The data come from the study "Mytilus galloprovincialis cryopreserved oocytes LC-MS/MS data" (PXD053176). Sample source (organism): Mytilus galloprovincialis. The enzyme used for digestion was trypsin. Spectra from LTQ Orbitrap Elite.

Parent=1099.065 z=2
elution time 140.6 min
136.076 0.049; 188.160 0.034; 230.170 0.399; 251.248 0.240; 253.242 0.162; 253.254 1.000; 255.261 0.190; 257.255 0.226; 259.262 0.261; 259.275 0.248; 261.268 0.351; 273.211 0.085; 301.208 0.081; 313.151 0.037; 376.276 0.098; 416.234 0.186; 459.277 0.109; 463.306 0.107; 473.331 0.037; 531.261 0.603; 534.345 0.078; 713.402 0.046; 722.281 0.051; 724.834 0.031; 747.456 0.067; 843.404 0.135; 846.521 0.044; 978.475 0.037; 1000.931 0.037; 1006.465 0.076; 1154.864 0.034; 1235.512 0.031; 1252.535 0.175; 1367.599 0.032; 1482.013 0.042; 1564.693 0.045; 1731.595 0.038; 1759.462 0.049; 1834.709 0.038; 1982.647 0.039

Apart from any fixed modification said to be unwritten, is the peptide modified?
Yes. To be listed: a TMT 6/10/11-plex tag on the N-terminus and a TMT 6/10/11-plex tag on K16.

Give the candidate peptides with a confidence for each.
1) (tmt)-ADDPTNYMDVVNVASK(tmt) (0.99)

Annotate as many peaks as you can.
y1 +K(tmt) 376.276, y2 +S 463.306, y3 +A 534.345, y5 +NV 747.456, y6 +V 846.521, b1 +(tmt)-A 301.208, b2 +D 416.234, b3 +D 531.261, b6 +PTN 843.404, b7 +Y 1006.465, b9 +MD 1252.535, b9-NH3 1235.512, a1 273.211, a7 978.475, int. PTN 313.151, int. PTNYMD 722.281, Imm-Y 136.076, tag ion 230.170

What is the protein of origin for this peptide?
Clathrin heavy chain (MGAL_10B026917, A0A8B6GYC9), residues 1137 to 1152.

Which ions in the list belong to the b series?
b1, b2, b3, b6, b7 and b9.

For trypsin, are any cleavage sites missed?
No.

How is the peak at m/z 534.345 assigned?
The identity of the m/z 534.345 peak is y3: the last 3 residues (ASK), charge 1+.